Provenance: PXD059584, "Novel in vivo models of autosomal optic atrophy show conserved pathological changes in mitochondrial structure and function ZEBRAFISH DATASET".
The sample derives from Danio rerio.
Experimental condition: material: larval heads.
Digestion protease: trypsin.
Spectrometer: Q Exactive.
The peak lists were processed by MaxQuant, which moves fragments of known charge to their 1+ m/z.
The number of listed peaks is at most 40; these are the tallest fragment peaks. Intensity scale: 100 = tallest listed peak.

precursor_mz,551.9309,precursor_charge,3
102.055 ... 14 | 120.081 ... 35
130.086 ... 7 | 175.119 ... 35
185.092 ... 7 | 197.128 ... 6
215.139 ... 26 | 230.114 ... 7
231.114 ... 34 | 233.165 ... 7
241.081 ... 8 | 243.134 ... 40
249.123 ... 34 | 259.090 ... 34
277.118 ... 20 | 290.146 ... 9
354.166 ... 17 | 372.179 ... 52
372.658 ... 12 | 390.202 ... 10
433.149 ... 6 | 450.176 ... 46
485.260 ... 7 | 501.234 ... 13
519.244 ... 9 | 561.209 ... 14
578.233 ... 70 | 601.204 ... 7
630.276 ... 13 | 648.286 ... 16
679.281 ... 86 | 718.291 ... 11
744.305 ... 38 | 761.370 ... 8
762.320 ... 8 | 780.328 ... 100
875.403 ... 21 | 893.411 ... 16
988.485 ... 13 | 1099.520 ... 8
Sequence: EFLEELLTTQC[Carbamidomethyl]DR
Posterior probability: 99%
Modified residues: carbamidomethylation on C11
Elemental formula: C70H112N18O26S
Matched intensity: 86%
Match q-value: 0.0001
Observed mass: 1652.771 Da
Explained peaks: 175.119 [y1]; 290.146 [y2]; 450.176 [y3]; 578.233 [y4]; 679.281 [y5]; 780.328 [y6]; 893.411 [y7]; 277.118 [b2]; 390.202 [b3]; 519.244 [b4]; 648.286 [b5]; 761.370 [b6]; 433.149 [y3-NH3]; 561.209 [y4-NH3]; 762.320 [y6-H2O]; 875.403 [y7-H2O]; 988.485 [y8-H2O]; 501.234 [b4-H2O]; 630.276 [b5-H2O]; 102.055 [a1]; 249.123 [a2]; 197.128 [int LT-H2O]; 215.139 [int LT]; 230.114 [int TQ]; 241.081 [int EE-H2O]; 243.134 [int LE]; 259.090 [int EE]; 354.166 [int LEE-H2O]; 372.179 [int LEE]; 485.260 [int LEEL]; 120.081 [imm F]